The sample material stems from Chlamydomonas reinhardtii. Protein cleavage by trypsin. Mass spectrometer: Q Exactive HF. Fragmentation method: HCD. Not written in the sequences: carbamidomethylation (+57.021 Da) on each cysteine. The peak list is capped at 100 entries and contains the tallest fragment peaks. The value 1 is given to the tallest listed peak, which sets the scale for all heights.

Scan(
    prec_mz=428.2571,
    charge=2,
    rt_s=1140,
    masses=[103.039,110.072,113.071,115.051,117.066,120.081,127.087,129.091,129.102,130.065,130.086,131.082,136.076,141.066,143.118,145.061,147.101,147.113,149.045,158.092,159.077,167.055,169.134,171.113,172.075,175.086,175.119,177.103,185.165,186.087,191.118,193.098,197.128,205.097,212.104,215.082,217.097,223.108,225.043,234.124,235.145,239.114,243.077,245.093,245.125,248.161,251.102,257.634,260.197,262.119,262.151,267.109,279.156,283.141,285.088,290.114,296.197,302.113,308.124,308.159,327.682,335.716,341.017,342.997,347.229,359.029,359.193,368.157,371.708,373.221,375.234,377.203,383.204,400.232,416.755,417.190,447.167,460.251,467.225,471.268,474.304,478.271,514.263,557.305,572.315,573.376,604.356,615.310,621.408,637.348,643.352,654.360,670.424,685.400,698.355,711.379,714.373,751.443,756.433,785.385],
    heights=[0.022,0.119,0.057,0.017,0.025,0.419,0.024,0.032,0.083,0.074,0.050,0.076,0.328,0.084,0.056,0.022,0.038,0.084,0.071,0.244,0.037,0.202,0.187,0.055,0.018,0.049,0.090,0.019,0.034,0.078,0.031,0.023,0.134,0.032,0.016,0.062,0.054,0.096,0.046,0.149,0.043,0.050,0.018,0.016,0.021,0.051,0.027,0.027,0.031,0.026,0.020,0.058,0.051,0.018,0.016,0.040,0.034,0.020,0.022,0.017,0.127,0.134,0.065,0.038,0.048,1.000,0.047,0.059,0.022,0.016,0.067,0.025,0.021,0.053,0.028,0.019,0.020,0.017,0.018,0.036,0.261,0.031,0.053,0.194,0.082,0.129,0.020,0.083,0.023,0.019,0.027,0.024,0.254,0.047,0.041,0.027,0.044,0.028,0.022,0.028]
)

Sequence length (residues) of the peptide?
It has 8 residues.

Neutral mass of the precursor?
By the relation M = (m/z − 1.00728) × 2, M is 854.500 Da.

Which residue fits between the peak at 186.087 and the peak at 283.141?
They sit 97.054 apart, and that matches proline (P) (residue mass 97.053).

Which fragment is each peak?
y1 +R 175.119
y2 +S 262.151
y3 +L 375.234
y4 +V 474.304
y5 +V 573.376
y6 +P 670.424
y6²⁺ 335.716
b2 +NA 186.087
b3 +P 283.141
y2-NH3 245.125
a2 158.092

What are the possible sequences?
NAPVVLSR, probability 99%
Looks chimeric with: NFGSYVTHETK (3+), giving y1 147.113, y2 248.161, b2 262.119, y3 377.203, y4 514.263, y5 615.310, y6 714.373